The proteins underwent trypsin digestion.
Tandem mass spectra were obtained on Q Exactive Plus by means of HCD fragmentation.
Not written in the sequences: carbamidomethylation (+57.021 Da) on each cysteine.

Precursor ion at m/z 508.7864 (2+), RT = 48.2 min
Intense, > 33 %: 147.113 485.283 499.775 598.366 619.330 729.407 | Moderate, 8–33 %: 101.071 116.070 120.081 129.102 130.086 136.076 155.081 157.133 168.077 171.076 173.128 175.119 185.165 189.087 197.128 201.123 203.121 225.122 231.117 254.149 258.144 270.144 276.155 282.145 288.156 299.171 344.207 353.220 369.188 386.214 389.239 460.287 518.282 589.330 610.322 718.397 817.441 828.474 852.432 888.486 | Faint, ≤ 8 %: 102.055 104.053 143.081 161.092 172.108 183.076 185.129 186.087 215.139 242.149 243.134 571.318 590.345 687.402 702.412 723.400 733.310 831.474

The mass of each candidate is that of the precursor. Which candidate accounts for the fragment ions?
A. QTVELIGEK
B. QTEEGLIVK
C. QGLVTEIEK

C, i.e. QGLVTEIEK.

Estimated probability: 99%
What each peak is: precursor-H2O++ (499.775) | y5+ (619.330) | y1+ (147.113) | y1-H2O+ (129.102) | y6+ (718.397) | y1-NH3+ (130.086) | y2-H2O+ (258.144) | y2+ (276.155) | a1+ (101.071) | b6-H2O+ (610.322) | b2-H2O+ (168.077) | y4+ (518.282) | y3+ (389.239) | b3-NH3+ (282.145) | b3+ (299.171) | immonium E (102.055) | b7-H2O+ (723.400) | y7+ (831.474) | b2+ (186.087)